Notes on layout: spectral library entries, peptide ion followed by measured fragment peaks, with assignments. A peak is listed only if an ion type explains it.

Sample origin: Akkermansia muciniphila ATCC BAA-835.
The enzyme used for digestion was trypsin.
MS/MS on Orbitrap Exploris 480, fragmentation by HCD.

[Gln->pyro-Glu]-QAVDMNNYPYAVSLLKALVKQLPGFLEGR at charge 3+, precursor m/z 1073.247
120.081 (I=3) = imm(F)
175.118 (I=3) = y1
215.103 (I=3) = int VD
229.093 (I=4) = int NN
232.140 (I=5) = y2
254.150 (I=4) = a3
282.145 (I=6) = b3
332.161 (I=4) = int PYA
361.119 (I=5) = int DMN
397.172 (I=50) = b4
528.211 (I=11) = b5
642.258 (I=5) = b6
739.270 (I=8) = b7-NH3
756.297 (I=18) = b7
775.410 (I=36) = y7
888.494 (I=10) = y8
902.330 (I=5) = b8-NH3
919.363 (I=26) = b8
935.069 (I=7) = y17++
984.610 (I=7) = y18++
1016.556 (I=13) = y9
1020.116 (I=5) = y19++
1067.575 (I=6) = parent-NH3+++
1101.658 (I=5) = y20++
1141.664 (I=3) = y21-NH3++
1144.644 (I=12) = y10
1150.184 (I=100) = y21++
1231.717 (I=21) = y22++
1243.714 (I=7) = y11
1288.740 (I=12) = y23++
1337.255 (I=5) = y24-NH3++
1345.762 (I=12) = y24++
1356.789 (I=21) = y12
1427.841 (I=8) = y13
Estimated probability: 99%

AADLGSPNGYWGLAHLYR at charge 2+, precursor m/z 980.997
110.072 (I=15) = imm(H)
115.086 (I=10) = a2
136.075 (I=12) = imm(Y)
143.082 (I=15) = b2
143.118 (I=19) = int LG-CO
171.112 (I=13) = int LG
175.119 (I=31) = y1
212.102 (I=10) = int PN
258.109 (I=68) = b3
338.183 (I=22) = y2
343.197 (I=15) = a4
371.190 (I=14) = b4
428.211 (I=14) = b5
451.269 (I=20) = y3
497.234 (I=17) = b6-H2O
515.246 (I=19) = b6
588.325 (I=36) = y4
659.362 (I=30) = y5
715.363 (I=15) = y12-NH3++
723.869 (I=60) = y12++
767.384 (I=12) = y13++
767.887 (I=14) = y13++ isotope
829.469 (I=59) = y7
852.431 (I=14) = y15++
972.476 (I=42) = parent-NH3++
1015.549 (I=63) = y8
1178.604 (I=12) = y9
1179.603 (I=14) = y9 isotope
1235.634 (I=30) = y10
1446.731 (I=88) = y12
1447.730 (I=100) = y12 isotope
1533.741 (I=10) = y13
1590.791 (I=22) = y14
Estimated probability: 90%

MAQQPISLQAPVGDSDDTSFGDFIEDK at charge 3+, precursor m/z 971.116
101.071 (I=43) = imm(Q)
120.081 (I=24) = imm(F)
129.102 (I=67) = y1-H2O
147.113 (I=26) = y1
262.140 (I=32) = y2
331.143 (I=33) = b3
369.176 (I=42) = int PVGD
373.172 (I=29) = y3-H2O
391.182 (I=45) = y3
459.202 (I=60) = b4
504.259 (I=36) = y4
539.322 (I=23) = int PISLQ
610.357 (I=34) = int PISLQA
651.333 (I=40) = y5
669.340 (I=33) = b6
823.386 (I=65) = y7
922.398 (I=100) = y17++
957.913 (I=32) = y18++
997.517 (I=25) = b9
1057.477 (I=55) = y9
1068.547 (I=49) = b10
1273.563 (I=25) = y11
1647.668 (I=34) = y15
Estimated probability: 99%

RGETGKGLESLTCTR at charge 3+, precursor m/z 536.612
102.055 (I=13) = imm(E)
175.119 (I=36) = y1
334.677 (I=22) = b7-H2O++
343.682 (I=23) = b7++
379.175 (I=14) = y3
400.229 (I=23) = b8++
480.223 (I=56) = y4
501.241 (I=31) = b5
530.605 (I=30) = parent-H2O+++
593.306 (I=30) = y5
629.336 (I=32) = b6
680.340 (I=100) = y6
686.361 (I=22) = b7
809.384 (I=73) = y7
979.488 (I=32) = y9
Estimated probability: 99%